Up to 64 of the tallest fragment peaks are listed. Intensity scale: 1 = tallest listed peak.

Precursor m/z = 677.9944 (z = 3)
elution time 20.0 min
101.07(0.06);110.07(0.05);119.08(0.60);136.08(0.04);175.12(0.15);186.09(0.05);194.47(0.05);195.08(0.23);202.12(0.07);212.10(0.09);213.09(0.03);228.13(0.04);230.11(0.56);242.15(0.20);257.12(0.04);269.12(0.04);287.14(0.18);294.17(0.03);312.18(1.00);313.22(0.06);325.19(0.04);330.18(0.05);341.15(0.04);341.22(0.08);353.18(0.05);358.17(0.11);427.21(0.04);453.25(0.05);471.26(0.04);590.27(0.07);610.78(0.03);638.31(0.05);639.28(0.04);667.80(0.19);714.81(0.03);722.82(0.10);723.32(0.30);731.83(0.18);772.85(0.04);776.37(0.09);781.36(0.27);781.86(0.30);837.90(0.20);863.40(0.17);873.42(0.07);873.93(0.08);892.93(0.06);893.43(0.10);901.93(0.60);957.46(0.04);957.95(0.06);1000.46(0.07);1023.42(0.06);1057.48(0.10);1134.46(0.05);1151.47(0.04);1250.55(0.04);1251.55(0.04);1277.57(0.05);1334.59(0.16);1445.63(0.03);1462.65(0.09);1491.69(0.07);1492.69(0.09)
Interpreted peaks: 175.12 y1 | 312.18 y2 | 427.21 y3 | 590.27 y4 | 776.37 y6 | 863.40 y7 | 1000.46 y8 | 1057.48 y9 | 610.78 y10++ | 1277.57 y11 | 639.28 y11++ | 1334.59 y12 | 667.80 y12++ | 1462.65 y13 | 731.83 y13++ | 781.36 y14++ | 837.90 y15++ | 873.42 y16++ | 901.93 y17++ | 230.11 b2 | 287.14 b3 | 358.17 b4 | 471.26 b5 | 294.17 y2-H2O | 1445.63 y13-NH3 | 722.82 y13-H2O++ | 723.32 y13-NH3++ | 772.85 y14-NH3++ | 892.93 y17-H2O++ | 957.46 y18-NH3++ | 212.10 b2-H2O | 213.09 b2-NH3 | 269.12 b3-H2O | 341.15 b4-NH3 | 453.25 b5-H2O | 202.12 a2 | 330.18 a4 | 186.09 int(QG) | 228.13 int(VQ) | 242.15 int(GAL) | 257.12 int(QGA) | 341.22 int(LVQ) | 101.07 Imm-Q | 110.07 Imm-H | 136.08 Imm-Y | 781.86 y14++ isotope | 873.93 y16++ isotope | 893.43 y17-H2O++ isotope | 957.95 y18-NH3++ isotope
Candidates:
#1 TQGALVQGGYGHSSVYDHR (99%)
Modifications: none; Calculated mass: 2030.9559 Da; Mass error: +2.7 ppm; Bond coverage: 16 of 18; Source protein: Attractin (ATRN, O75882); Observed mass: 2030.961 Da

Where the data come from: Organism(s): Homo sapiens. Conditions of this sample: material: blood plasma. The fragmentation method was HCD.